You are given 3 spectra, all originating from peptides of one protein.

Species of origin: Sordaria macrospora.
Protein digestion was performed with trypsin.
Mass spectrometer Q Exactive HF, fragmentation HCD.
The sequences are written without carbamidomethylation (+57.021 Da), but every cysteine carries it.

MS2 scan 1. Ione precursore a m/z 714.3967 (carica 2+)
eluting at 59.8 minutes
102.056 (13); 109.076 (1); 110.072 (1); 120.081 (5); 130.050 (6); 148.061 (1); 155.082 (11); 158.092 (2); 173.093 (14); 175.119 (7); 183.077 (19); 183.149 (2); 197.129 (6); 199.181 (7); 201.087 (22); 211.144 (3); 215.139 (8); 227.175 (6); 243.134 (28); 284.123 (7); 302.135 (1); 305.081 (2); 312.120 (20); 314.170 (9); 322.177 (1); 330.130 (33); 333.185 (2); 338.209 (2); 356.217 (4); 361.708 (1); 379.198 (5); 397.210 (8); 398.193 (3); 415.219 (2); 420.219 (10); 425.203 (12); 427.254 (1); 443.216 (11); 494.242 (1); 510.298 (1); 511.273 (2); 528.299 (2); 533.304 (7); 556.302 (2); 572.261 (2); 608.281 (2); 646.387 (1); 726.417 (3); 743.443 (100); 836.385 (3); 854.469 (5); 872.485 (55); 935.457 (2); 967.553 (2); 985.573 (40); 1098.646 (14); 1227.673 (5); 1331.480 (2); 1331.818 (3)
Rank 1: EAELLEPLLSSAR - probable, 90%
Peak assignments:
a_1: 102.06
y_1-17: 158.09
a_2: 173.09
y_1: 175.12
b_2-18: 183.08
int PL-28: 183.15
int LL-28: 199.18
b_2: 201.09
int PL: 211.14
int EL-28: 215.14
int LL: 227.18
int EL: 243.13
a_3: 302.14
b_3-18: 312.12
int AEL: 314.17
b_3: 330.13
y_3: 333.19
int ELL-18: 338.21
int ELL: 356.22
a_4: 415.22
y_4: 420.22
b_4-18: 425.20
int AELL: 427.25
b_4: 443.22
a_5: 528.30
y_5: 533.30
b_5: 556.30
y_6: 646.39
y_7-17: 726.42
y_7: 743.44
y_8-18: 854.47
y_8: 872.49
y_9-18: 967.55
y_9: 985.57
y_10: 1098.65

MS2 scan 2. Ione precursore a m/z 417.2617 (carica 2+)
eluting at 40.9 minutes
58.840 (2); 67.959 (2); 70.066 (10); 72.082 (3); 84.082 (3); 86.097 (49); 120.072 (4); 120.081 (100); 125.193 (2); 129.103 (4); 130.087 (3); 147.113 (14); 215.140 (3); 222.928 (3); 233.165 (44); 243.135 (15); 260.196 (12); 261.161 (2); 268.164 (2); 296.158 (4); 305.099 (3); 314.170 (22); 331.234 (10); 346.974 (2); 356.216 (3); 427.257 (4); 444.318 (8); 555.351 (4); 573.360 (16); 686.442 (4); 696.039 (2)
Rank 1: FIELAIK - confident, 99%
Peak assignments:
imm K-17: 84.08
imm L/I: 86.10
imm F: 120.08
y_1-18: 129.10
y_1-17: 130.09
y_1: 147.11
int IE-28: 215.14
a_2: 233.17
int IE: 243.14
y_2: 260.20
b_2: 261.16
int ELA-18: 296.16
int ELA: 314.17
y_3: 331.23
int IEL: 356.22
int IELA: 427.26
y_4: 444.32
y_5-18: 555.35
y_5: 573.36
y_6: 686.44

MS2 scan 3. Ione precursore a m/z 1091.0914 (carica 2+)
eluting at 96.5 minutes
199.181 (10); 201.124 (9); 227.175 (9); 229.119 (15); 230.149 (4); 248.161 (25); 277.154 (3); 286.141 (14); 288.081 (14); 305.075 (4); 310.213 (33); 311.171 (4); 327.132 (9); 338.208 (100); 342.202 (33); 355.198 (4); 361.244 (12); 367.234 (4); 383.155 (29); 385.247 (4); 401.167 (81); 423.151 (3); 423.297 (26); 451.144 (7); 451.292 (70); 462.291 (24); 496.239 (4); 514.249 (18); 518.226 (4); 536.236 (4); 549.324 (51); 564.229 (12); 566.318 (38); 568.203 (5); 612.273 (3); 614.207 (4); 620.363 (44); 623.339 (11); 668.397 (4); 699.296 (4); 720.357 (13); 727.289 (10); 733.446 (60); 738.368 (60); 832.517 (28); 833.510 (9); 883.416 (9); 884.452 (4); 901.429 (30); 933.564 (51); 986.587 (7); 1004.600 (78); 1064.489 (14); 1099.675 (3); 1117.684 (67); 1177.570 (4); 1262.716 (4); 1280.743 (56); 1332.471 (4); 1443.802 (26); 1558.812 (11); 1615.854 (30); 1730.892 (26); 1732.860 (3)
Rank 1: (-17.03)-QLILDGDYYLATVLASTLTK - confident, 99%
Peak assignments:
int LI-28: 199.18
int TV: 201.12
int LI: 227.18
int LD: 229.12
y_2-18: 230.15
y_2: 248.16
int YL: 277.15
int LDG: 286.14
int DGD: 288.08
a_3: 310.21
int YY: 327.13
b_3: 338.21
int ILD: 342.20
y_3: 361.24
int LATV: 385.25
int LDGD: 401.17
a_4: 423.30
int DGDY: 451.14
b_4: 451.29
y_4: 462.29
y_5: 549.32
b_5: 566.32
y_6: 620.36
b_6: 623.34
b_7-18: 720.36
y_7: 733.45
b_7: 738.37
y_8: 832.52
b_8-18: 883.42
b_8: 901.43
y_9: 933.56
y_10-18: 986.59
y_10: 1004.60
b_9: 1064.49
y_11-18: 1099.68
y_11: 1117.68
b_10: 1177.57
y_12: 1280.74
y_13: 1443.80
y_15: 1615.85
y_16: 1730.89

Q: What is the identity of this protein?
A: Coatomer subunit beta (SMACR_07343, A0A8S8ZH61).

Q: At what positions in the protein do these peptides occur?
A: EAELLEPLLSSAR (128-140), FIELAIK (284-290), QLILDGDYYLATVLASTLTK (555-574).

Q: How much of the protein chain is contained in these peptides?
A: The covered part amounts to 40 of 957 residues (4%).